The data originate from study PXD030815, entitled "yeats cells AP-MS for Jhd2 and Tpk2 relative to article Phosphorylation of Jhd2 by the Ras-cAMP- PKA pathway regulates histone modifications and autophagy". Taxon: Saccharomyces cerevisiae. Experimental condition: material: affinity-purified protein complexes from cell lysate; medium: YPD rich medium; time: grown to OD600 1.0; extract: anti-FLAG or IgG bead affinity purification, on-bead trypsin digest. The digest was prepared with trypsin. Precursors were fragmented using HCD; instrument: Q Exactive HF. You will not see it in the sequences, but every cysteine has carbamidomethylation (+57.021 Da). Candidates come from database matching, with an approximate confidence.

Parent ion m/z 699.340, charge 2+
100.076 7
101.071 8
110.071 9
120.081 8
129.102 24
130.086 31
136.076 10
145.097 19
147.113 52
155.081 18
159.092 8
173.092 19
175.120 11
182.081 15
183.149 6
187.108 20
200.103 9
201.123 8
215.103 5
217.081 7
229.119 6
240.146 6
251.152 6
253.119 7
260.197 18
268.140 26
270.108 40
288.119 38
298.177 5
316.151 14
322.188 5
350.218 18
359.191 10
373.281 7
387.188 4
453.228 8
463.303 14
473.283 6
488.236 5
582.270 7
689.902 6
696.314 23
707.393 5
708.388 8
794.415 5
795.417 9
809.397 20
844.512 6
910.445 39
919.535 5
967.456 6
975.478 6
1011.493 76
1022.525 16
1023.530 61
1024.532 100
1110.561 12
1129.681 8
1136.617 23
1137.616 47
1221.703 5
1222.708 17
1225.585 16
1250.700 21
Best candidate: ATDVTTLNEMFR, probability 99%
Modifications: none; Bond coverage: 10 of 11; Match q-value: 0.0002; Species: Saccharomyces cerevisiae; Observed mass: 1396.665 Da; Specificity: one end was not made by the enzyme
Ions assigned:
120.081  F immonium
145.097  a2
155.081  b2-H2O
173.092  b2
175.120  y1
270.108  b3-H2O
288.119  b3
316.151  int. TDV
322.188  y2
359.191  a4
387.188  b4
453.228  y3
488.236  b5
582.270  y4
696.314  y5
809.397  y6
910.445  y7
1011.493  y8
1110.561  y9
1225.585  y10